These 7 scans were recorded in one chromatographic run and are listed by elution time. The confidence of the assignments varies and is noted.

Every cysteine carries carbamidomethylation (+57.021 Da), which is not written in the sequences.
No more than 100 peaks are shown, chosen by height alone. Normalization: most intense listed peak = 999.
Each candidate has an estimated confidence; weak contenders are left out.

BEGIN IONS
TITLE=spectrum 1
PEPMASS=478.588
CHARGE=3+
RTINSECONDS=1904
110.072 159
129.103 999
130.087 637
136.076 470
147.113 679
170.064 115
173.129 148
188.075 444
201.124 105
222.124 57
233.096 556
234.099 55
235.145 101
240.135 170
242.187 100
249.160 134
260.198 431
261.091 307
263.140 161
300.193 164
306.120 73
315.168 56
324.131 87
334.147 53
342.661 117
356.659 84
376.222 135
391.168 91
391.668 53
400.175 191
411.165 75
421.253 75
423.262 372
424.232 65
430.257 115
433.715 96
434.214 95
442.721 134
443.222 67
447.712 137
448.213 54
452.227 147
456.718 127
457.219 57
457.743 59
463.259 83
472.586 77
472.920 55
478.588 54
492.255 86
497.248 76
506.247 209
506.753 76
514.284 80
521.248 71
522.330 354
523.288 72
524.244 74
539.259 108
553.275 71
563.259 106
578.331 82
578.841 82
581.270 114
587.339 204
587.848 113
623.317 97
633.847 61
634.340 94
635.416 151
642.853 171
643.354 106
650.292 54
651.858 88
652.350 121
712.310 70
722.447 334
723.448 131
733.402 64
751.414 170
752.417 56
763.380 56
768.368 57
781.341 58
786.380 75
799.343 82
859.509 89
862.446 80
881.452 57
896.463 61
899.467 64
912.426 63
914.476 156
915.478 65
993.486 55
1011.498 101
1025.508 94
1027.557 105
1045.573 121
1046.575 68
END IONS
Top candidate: MEKGEHSIVYLK [high, 99%]
Modified residues: none; Explained intensity: 72%; Protein: Peptidyl-prolyl cis-trans isomerase FKBP4 (FKBP4, Q02790); Residues: 211-222
Ions assigned:
129.103 y1-H2O
147.113 y1
130.087 y1-NH3
233.096 a2
136.076 immonium Y
260.198 y2
423.262 y3
522.330 y4
722.447 y6
261.091 b2
506.247 b9^2
587.339 y10^2
400.175 b7^2
642.853 y11-H2O^2
300.193 int(SIV)
263.140 int(VY)
110.072 immonium H
635.416 y5
173.129 int(SI-CO)
452.227 int(KGEH)
447.712 b8-H2O^2
376.222 int(IVY)
723.448 y6+i
456.718 b8^2
1045.573 y9
430.257 y7^2
643.354 y11-H2O^2+i
201.124 int(SI)
1027.557 y9-H2O
235.145 int(VY-CO)
1011.498 b9
242.187 y2-H2O
391.168 b7-H2O^2
859.509 y7
651.858 y11^2
324.131 int(GEH)
356.659 b6^2
463.259 int(SIVY)
578.331 y10-H2O^2
799.343 b7
514.284 y9-H2O^2
472.586 precursor-H2O^3
506.753 b9^2+i
497.248 b9-H2O^2
411.165 int(GEHS)
421.253 y7-H2O^2
306.120 int(GEH-H2O)
523.288 y9^2
712.310 b6
1046.575 y9+i
912.426 b8
781.341 b7-H2O
457.219 b8^2+i
315.168 int(EKG)
993.486 b9-H2O
472.920 precursor-H2O^3+i
234.099 a2+i
448.213 b8-H2O^2+i
478.588 precursor^3
391.668 b7-H2O^2+i

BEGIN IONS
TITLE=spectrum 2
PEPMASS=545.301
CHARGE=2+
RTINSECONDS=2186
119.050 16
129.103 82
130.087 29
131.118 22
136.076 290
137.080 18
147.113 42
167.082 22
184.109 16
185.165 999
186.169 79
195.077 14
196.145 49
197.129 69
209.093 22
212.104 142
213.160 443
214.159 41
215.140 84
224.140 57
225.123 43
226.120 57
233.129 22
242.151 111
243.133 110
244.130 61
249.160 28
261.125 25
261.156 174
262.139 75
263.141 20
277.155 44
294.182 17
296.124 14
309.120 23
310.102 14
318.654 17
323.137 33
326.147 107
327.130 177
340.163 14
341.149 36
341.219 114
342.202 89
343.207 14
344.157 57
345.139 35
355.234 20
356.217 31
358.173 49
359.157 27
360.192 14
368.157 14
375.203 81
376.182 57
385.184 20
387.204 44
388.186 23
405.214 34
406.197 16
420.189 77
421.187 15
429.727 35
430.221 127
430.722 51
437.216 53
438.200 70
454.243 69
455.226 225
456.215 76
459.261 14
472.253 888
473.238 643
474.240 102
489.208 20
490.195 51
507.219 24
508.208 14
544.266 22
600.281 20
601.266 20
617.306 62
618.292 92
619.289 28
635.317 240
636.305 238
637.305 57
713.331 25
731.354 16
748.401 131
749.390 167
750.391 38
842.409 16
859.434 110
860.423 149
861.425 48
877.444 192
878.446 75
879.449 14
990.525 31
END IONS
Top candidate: VLQ[+0.9840]LYPNNK [fairly high, 85%]; VLQLYPN[+0.9840]NK [very low, 10%]
The peaks do not settle the modification site.
Modified residues: deamidation on Q3; Explained intensity: 59%; Protein: Peptidyl-prolyl cis-trans isomerase FKBP4 (FKBP4, Q02790); Residues: 379-387
Ions assigned, taking the likeliest candidate:
185.165 a2
472.253 y4
213.160 b2
136.076 immonium Y
635.317 y5
455.226 y4-NH3
877.444 y7
261.156 y2
860.423 y7-NH3
212.104 int(PN)
748.401 y6
243.133 int(LQ[+0.9840])
326.147 int(PNN)
618.292 y5-NH3
342.202 b3
215.140 int(LQ[+0.9840]-CO)
129.103 y1-H2O
375.203 y3
186.169 a2+i
878.446 y7+i
454.243 y4-H2O
244.130 y2-NH3
358.173 y3-NH3
861.425 y7-NH3+i
277.155 int(LY)
147.113 y1
990.525 y8
356.217 int(LQ[+0.9840]L)
130.087 y1-NH3
249.160 int(LY-CO)
261.125 int(YP)
233.129 int(YP-CO)
489.208 int(YPNN)
137.080 immonium Y+i
184.109 int(PN-CO)
406.197 int(Q[+0.9840]LY)
343.207 b3+i
879.449 y7+2i

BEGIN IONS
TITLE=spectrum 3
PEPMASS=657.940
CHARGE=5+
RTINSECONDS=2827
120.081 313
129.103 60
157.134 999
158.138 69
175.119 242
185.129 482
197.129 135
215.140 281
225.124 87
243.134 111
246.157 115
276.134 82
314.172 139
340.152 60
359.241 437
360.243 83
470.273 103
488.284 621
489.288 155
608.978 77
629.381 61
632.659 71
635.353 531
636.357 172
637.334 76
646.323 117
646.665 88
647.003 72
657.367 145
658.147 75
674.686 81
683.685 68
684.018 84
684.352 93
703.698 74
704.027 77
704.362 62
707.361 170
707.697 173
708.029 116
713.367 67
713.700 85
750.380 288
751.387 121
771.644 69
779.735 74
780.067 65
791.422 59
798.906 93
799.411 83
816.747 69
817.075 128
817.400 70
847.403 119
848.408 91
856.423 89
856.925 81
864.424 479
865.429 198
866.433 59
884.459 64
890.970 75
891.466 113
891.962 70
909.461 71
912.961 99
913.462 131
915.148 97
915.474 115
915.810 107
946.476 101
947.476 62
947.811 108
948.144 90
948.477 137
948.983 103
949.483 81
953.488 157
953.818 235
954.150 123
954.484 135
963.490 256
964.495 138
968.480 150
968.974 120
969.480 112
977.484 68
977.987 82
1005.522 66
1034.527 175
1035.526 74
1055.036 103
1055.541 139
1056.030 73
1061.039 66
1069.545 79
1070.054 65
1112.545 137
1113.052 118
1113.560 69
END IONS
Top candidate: ALELDSN[+0.9840]NEKGLFRRGEAHLAVNDFELAR [very low, 35%]; ALELDSNN[+0.9840]EKGLFRRGEAHLAVNDFELAR [very low, 35%]; ALELDSNNEKGLFRRGEAHLAVNDFELAR via the M+1 peak [very low, 25%]
Protein: Peptidyl-prolyl cis-trans isomerase FKBP4 (FKBP4, Q02790); Residues: 345-373
Ions assigned, taking the likeliest candidate:
157.134 a2
488.284 y4
635.353 y5
185.129 b2
864.424 y7
359.241 y3
120.081 immonium F
750.380 y6
215.140 int(LE-CO)
963.490 y8
175.119 y1
865.429 y7+i
1034.527 y9
636.357 y5+i
489.288 y4+i
314.172 b3
964.495 y8+i
751.387 y6+i
847.403 y7-NH3
246.157 y2
243.134 int(LE)
470.273 y4-H2O
848.408 y7-NH3+i
225.124 int(LE-H2O)
360.243 y3+i
1035.526 y9+i
158.138 a2+i
866.433 y7+2i

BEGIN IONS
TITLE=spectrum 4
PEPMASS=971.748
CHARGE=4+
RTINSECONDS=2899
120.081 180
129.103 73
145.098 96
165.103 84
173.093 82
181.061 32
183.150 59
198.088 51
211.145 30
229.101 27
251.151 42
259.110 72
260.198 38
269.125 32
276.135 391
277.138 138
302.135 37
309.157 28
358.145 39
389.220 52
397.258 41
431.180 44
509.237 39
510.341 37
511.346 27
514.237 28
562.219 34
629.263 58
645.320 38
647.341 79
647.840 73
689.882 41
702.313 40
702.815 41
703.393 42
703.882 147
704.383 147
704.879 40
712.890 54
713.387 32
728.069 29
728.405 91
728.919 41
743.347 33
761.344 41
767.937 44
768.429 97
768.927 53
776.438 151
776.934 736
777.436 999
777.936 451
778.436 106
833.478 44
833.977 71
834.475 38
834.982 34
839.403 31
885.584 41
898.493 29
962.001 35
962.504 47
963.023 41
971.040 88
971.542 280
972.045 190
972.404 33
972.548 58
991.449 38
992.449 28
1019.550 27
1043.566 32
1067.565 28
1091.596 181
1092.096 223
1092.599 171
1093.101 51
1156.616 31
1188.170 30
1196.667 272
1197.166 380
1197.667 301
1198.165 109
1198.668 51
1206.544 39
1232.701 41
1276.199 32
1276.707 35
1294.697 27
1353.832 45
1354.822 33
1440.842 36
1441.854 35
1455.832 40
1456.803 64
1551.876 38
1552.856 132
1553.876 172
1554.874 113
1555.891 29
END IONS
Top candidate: TAEEMKATESGAQSAPLPMEGVDISPKQDEGVLKVIK [high, 99%]
Modified residues: none; Explained intensity: 27%; Protein: Peptidyl-prolyl cis-trans isomerase FKBP4 (FKBP4, Q02790); Residues: 2-38
Ions assigned:
1197.166 y22^2+i
1197.667 y22^2+2i
1196.667 y22^2
1092.096 y20^2+i
1091.596 y20^2
1092.599 y20^2+2i
1198.165 y22^2+3i
145.098 a2
173.093 b2
129.103 y1-H2O
1093.101 y20^2+3i
1353.832 y12
431.180 b4
702.815 b14-H2O^2+i
761.344 b7
885.584 y8
702.313 b14-H2O^2
1206.544 b12
991.449 b9
260.198 y2
302.135 b3
1440.842 y13
1441.854 y13+i
562.219 b5
743.347 b7-H2O
728.069 y20^3
992.449 b9+i

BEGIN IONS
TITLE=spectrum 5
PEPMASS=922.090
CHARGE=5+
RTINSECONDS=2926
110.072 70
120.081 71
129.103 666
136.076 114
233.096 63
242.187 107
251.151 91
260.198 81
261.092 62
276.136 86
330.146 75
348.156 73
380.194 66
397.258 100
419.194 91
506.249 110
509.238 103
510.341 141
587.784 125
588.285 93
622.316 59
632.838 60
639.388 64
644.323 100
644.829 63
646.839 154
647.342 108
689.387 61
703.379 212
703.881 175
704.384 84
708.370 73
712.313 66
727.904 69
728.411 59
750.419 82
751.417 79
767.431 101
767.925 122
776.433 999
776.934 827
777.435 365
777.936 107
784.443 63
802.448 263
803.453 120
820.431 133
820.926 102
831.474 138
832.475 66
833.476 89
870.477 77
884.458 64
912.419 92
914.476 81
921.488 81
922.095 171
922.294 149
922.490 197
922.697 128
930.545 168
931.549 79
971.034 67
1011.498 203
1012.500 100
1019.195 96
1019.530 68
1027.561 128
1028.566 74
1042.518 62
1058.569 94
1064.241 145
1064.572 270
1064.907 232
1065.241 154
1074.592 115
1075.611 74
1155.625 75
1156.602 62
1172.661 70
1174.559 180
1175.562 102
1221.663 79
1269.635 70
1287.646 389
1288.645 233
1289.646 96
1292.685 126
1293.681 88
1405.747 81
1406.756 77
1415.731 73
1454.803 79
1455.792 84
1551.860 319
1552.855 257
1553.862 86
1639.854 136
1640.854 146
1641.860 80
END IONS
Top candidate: MEKGEHSIVYLKPSYAFGSVGKEKFQ[+0.9840]IPPNAELKYELHLK [medium, 80%]; MEKGEHSIVYLKPSYAFGSVGKEKFQIPPNAELKYELHLK via the M+1 peak [very low, 20%]
The extra dalton could be deamidation or an isotope peak.
Protein: Peptidyl-prolyl cis-trans isomerase FKBP4 (FKBP4, Q02790); Residues: 211-250
Ions assigned, taking the likeliest candidate:
776.433 y13^2
776.934 y13^2+i
129.103 y1-H2O
1287.646 b11
777.435 y13^2+2i
1551.860 y13
802.448 y6
1552.855 y13+i
1288.645 b11+i
1011.498 b9
922.490 precursor^5+2i
1174.559 b10
922.095 precursor^5
930.545 y7
922.294 precursor^5+i
510.341 y4
922.697 precursor^5+3i
587.784 b10^2
767.925 y13-NH3^2
803.453 y6+i
136.076 immonium Y
506.249 b9^2
777.936 y13^2+3i
242.187 y2-H2O
509.238 int(PPNAE)
1175.562 b10+i
767.431 y13-H2O^2
1012.500 b9+i
397.258 y3
644.323 b11^2
1289.646 b11+2i
588.285 b10^2+i
912.419 b8
419.194 int(PSYA)
251.151 int(LH)
276.136 int(AFG)
1553.862 y13+2i
260.198 y2
931.549 y7+i
1454.803 y12
330.146 int(PSY-H2O)
1155.625 y9-NH3
348.156 int(PSY)
1415.731 b12
708.370 b12^2
120.081 immonium F
1172.661 y9
110.072 immonium H
1269.635 b23^2
727.904 y12^2
971.034 y16^2
380.194 int(ELH)
712.313 b6
639.388 y5
233.096 a2
644.829 b11^2+i
784.443 y6-H2O
261.092 b2
728.411 y12^2+i

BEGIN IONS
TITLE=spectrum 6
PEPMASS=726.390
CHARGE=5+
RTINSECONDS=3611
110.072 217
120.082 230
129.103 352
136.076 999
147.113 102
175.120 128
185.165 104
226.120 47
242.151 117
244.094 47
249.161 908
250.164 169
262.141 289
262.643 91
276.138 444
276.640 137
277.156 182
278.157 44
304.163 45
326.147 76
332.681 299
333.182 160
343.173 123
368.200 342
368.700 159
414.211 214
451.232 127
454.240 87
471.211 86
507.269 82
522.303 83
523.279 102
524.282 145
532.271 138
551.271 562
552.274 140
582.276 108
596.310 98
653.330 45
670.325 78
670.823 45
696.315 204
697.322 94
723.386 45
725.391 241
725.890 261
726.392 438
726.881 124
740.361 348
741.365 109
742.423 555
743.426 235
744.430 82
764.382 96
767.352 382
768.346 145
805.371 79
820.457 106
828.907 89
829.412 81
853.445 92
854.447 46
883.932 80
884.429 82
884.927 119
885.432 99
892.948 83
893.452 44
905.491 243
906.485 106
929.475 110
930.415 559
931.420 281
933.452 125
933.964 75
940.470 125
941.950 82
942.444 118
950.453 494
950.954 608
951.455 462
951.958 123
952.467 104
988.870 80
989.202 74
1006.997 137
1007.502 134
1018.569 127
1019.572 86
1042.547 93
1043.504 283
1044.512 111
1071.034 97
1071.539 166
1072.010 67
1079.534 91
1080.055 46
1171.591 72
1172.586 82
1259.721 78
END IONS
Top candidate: RGEAHLAVNDFELARADFQKVLQLYPNNKAAK via the M+1 peak [fairly high, 85%]; another sequence or form [very low, 15%]
Modified residues: none; Explained intensity: 41%; Protein: Peptidyl-prolyl cis-trans isomerase FKBP4 (FKBP4, Q02790); Residues: 359-390
Ions assigned:
136.076 immonium Y
551.271 b5
742.423 y7
276.138 b5^2
129.103 y1-H2O
368.200 b7^2
332.681 b6^2
905.491 y8
743.426 y7+i
120.082 immonium F
110.072 immonium H
414.211 b4
1071.539 b19^2+i
333.182 b6^2+i
368.700 b7^2+i
524.282 a5+i
552.274 b5+i
532.271 b10^2
1006.997 b18^2
276.640 b5^2+i
1007.502 b18^2+i
451.232 int(EAHL)
1018.569 y9
343.173 b3
523.279 a5
147.113 y1
1071.034 b19^2
454.240 int(PNNK)
1019.572 y9+i
744.430 y7+2i
670.325 b12^2
1259.721 y11
326.147 b3-NH3
670.823 b12^2+i

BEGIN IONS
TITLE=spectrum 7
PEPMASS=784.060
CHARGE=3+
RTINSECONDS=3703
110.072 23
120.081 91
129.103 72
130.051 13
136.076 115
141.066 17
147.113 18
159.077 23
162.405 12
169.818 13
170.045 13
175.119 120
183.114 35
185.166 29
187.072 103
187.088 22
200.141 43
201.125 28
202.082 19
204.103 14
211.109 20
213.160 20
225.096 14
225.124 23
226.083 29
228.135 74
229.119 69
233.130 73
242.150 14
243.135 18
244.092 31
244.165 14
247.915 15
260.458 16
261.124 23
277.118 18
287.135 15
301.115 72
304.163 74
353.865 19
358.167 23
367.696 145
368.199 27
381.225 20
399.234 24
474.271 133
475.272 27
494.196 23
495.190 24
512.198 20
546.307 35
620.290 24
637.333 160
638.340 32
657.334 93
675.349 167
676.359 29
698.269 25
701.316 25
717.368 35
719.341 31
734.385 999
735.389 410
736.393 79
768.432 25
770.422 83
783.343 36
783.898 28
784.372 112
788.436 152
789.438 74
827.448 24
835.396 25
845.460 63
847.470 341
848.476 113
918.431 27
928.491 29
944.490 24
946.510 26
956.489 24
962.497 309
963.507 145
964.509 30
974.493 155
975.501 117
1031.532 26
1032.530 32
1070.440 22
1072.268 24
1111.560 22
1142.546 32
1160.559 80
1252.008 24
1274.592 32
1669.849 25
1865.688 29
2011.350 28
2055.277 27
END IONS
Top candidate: ELRFEIGEGEN[+0.9840]LDLPYGLER [low, 55%]; ELRFEIGEGENLDLPYGLER via the M+1 peak [low, 45%]
The extra dalton could be deamidation or an isotope peak.
Protein: Peptidyl-prolyl cis-trans isomerase FKBP4 (FKBP4, Q02790); Residues: 187-206
Ions assigned, taking the likeliest candidate:
734.385 y6
735.389 y6+i
847.470 y7
962.497 y8
675.349 b5
637.333 y5
974.493 b8
788.436 b6
367.696 y6^2
963.507 y8+i
474.271 y4
175.119 y1
975.501 b8+i
136.076 immonium Y
848.476 y7+i
187.072 int(GE)
657.334 b5-H2O
120.081 immonium F
770.422 b6-H2O
1160.559 b10
736.393 y6+2i
304.163 y2
789.438 b6+i
233.130 int(PY-CO)
229.119 int(N[+0.9840]L)
845.460 b7
717.368 y6-NH3
546.307 b4
638.340 y5+i
1032.530 b9+i
1142.546 b10-H2O
244.092 int(GEG)
964.509 y8+2i
226.083 int(GEG-H2O)
676.359 b5+i
201.125 int(N[+0.9840]L-CO)
368.199 y6^2+i
475.272 y4+i
1031.532 b9
399.234 b3
956.489 b8-H2O
944.490 y8-H2O
827.448 b7-H2O
225.124 b2-H2O
261.124 int(PY)
159.077 int(GE-CO)
381.225 b3-H2O
277.118 int(FE)
243.135 b2
287.135 y2-NH3

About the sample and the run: Source species: Homo sapiens. The peptides come from proteins digested with trypsin. Peptide fragmentation: HCD.